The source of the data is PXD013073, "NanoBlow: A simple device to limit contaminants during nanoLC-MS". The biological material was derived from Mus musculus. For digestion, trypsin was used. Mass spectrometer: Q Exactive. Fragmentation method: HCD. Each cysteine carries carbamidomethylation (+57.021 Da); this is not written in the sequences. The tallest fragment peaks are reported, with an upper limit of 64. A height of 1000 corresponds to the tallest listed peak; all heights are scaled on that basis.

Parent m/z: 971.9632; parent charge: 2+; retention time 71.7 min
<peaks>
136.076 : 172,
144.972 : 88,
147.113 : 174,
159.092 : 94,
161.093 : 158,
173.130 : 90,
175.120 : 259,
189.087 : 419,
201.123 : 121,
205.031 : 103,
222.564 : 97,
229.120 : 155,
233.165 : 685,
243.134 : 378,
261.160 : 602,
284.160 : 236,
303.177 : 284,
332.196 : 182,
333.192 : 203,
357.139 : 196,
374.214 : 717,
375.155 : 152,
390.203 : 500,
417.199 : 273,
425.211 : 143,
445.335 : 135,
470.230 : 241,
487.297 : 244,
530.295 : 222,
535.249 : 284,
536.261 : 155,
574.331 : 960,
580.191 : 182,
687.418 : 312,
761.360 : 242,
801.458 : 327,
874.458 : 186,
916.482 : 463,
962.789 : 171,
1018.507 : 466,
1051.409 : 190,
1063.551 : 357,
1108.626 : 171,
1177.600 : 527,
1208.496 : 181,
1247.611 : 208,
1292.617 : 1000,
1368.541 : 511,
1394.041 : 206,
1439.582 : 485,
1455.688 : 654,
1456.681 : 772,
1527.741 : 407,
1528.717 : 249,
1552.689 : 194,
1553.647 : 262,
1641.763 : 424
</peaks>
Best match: TSIDAYDNFDNISLAQR
Confidence: firm
Runners-up: none
Formula: C83H127N23O31; Precursor mass error: +2.6 ppm; Intensity explained: 55%; Cleavages seen: 15 of 16
Marked peaks:
- 175.120: y1
- 303.177: y2
- 374.214: y3
- 487.297: y4
- 574.331: y5
- 687.418: y6
- 801.458: y7
- 916.482: y8
- 1063.551: y9
- 1177.600: y10
- 1292.617: y11
- 1455.688: y12
- 1641.763: y14
- 189.087: b2
- 417.199: b4
- 284.160: b3-H2O
- 470.230: b5-H2O
- 1439.582: b13-NH3
- 1552.689: b14-NH3
- 161.093: a2
- 173.130: int(SI-CO)
- 201.123: int(SI)
- 229.120: int(ID)
- 136.076: imm(Y)
- 1456.681: y12+i